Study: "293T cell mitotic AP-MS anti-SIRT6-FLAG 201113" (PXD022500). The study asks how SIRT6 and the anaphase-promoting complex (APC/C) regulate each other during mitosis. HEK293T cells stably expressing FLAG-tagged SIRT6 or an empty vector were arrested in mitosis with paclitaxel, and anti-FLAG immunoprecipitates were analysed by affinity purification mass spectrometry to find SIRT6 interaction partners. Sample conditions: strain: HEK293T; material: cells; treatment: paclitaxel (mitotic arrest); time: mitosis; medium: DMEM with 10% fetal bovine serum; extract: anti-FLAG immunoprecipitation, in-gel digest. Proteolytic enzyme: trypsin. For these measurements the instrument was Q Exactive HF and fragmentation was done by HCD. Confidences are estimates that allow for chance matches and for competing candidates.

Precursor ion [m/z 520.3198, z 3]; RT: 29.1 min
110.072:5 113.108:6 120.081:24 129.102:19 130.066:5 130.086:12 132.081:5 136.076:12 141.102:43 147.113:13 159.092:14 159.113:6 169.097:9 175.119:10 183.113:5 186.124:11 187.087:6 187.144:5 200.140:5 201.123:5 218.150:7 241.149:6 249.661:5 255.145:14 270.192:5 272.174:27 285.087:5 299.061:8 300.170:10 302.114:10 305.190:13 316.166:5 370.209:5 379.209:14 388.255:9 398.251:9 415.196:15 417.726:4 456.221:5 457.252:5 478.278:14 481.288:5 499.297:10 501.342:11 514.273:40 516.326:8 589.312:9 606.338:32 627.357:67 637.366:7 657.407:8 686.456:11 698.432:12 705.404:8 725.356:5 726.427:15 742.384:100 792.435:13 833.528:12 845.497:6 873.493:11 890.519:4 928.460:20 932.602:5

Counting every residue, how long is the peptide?
Its length is 13 residues.

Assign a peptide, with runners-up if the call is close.
RLQTQVFK(cam)LGLAK
Certainty: 90%

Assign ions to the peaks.
120.081 Imm-F | 129.102 y1-H2O | 130.086 y1-NH3 | 147.113 y1 | 200.140 y2-H2O | 201.123 y2-NH3 | 218.150 y2 | 241.149 b4-H2O²⁺ | 270.192 b2 | 388.255 y4 | 398.251 b3 | 481.288 b4-H2O | 499.297 b4 | 501.342 y5 | 627.357 b5 | 686.456 y6 | 698.432 a6 | 726.427 b6 | 833.528 y7 | 845.497 a7 | 873.493 b7 | 932.602 y8

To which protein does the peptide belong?
Small ribosomal subunit protein uS4 (RPS9, P46781), residues 109 to 121.

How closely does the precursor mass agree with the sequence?
Against the calculated m/z of 520.3191, the error is +1.3 ppm.

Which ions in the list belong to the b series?
b2, b3, b4, b5, b6 and b7.

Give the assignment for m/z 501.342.
Peak m/z 501.342 -> y5: the last 5 residues (LGLAK), charge 1+.